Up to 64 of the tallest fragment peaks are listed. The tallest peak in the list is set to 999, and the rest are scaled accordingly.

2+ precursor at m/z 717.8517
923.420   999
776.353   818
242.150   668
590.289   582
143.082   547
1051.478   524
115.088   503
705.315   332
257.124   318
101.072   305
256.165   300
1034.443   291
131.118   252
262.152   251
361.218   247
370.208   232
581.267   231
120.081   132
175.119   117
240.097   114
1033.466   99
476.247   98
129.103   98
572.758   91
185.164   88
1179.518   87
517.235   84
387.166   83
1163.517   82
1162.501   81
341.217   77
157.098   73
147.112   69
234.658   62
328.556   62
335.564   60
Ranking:
1. [+43.0058]-VLQQFADNDVSR, probability 0.99
Elemental formula: C60H95N19O22
Precursor mass error: -0.7 ppm
Protein match: Peroxisomal multifunctional enzyme type 2 (HSD17B4, P51659)
Location: 544-555
Neutral mass: 1433.689 Da
Stretches of unproven order: none
Peaks accounted for: 101.072 (imm Q); 115.088 (a1); 120.081 (imm F); 143.082 (b1); 175.119 (y1); 242.150 (int LQ); 256.165 (b2); 257.124 (int QQ); 262.152 (y2); 361.218 (y3); 370.208 (int LQQ); 476.247 (y4); 517.235 (y9-H2O(2+)); 581.267 (y10-H2O(2+)); 590.289 (y5); 705.315 (y6); 776.353 (y7); 923.420 (y8); 1033.466 (y9-H2O); 1051.478 (y9)

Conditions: Sample from Homo sapiens. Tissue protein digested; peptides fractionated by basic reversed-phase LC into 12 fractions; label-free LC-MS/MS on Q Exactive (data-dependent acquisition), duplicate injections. Sample conditions: material: lung tissue; clinical group: lung squamous cell carcinoma tumor; method: label-free LC-MS/MS, Q Exactive, basic reversed-phase fractionation; fraction: bRPLC fraction 02. Protein digestion was performed with trypsin. Fragmented using HCD.